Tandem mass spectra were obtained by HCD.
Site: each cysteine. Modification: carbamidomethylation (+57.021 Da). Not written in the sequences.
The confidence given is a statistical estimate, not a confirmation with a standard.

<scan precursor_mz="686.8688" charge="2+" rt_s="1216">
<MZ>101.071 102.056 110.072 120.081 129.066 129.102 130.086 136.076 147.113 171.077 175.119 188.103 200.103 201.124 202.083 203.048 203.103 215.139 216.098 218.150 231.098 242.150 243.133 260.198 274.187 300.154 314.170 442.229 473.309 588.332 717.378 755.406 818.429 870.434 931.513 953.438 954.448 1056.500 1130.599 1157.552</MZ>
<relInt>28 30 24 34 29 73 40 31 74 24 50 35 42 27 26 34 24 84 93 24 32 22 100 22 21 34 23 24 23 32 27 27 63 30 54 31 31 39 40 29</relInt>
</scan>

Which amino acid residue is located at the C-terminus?
That is lysine (K).

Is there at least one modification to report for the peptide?
Yes. The peptide carries the following: deamidation on N8.

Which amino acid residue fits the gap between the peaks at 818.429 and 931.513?
Difference 113.084, in line with leucine or isoleucine (L/I) (residue mass 113.084).

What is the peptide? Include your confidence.
LEAQLTEN(+0.98)NIVK (high)

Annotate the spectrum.
y1 147.113, y4 473.309, y5 588.332, y6 717.378, y7 818.429, y8 931.513, y10 1130.599, b2 243.133, b3 314.170, b4 442.229, y1-18 129.102, y1-17 130.086, a2 215.139, immonium Q 101.071, immonium E 102.056

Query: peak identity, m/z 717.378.
The ion y6 accounts for m/z 717.378: the last 6 residues (ENNIVK), charge 1+.

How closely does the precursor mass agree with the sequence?
Using the theoretical m/z of 686.8696, one obtains an error of -1.1 ppm.

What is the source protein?
Prefoldin subunit 6 (PFDN6, O15212), residues 33 to 44.

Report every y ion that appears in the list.
y1, y4, y5, y6, y7, y8 and y10.